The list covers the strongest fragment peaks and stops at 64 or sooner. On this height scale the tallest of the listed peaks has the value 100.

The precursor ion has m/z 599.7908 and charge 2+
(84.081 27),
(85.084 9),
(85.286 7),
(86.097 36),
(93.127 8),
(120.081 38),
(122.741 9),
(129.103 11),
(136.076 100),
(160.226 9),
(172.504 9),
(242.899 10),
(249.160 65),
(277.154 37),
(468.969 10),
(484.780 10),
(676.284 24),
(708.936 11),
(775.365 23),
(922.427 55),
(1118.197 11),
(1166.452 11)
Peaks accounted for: 84.081 (imm K-NH3) | 86.097 (imm L/I) | 120.081 (imm F) | 129.103 (y(1)-H2O) | 136.076 (imm Y) | 249.160 (a(2)) | 277.154 (b(2)) | 676.284 (y(6)) | 775.365 (y(7)) | 922.427 (y(8))
Assignment: YLFVNNEDGK - probable, 90%
PTMs: none
Elemental formula: C54H79N13O18
Calculated mass: 1197.5666 Da
Share of listed intensity explained: 79%
Bond coverage: 3 of 9
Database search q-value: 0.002
Protein: Lipoprotein (SAMN05444388_10841, A0A1M5R7D8)
Protein positions: 123-132
Organism: Flavobacterium johnsoniae
Stretches of unproven order: Y1-L2, N5-K10

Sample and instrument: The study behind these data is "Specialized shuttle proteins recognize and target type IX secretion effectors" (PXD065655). The sample is from Flavobacterium johnsoniae. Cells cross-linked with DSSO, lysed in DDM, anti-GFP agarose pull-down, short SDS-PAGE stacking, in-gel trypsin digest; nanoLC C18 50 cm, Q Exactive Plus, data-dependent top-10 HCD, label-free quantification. Proteins were digested with trypsin. Spectra were acquired on Q Exactive Plus. The peak lists were processed by MaxQuant, which moves fragments of known charge to their 1+ m/z.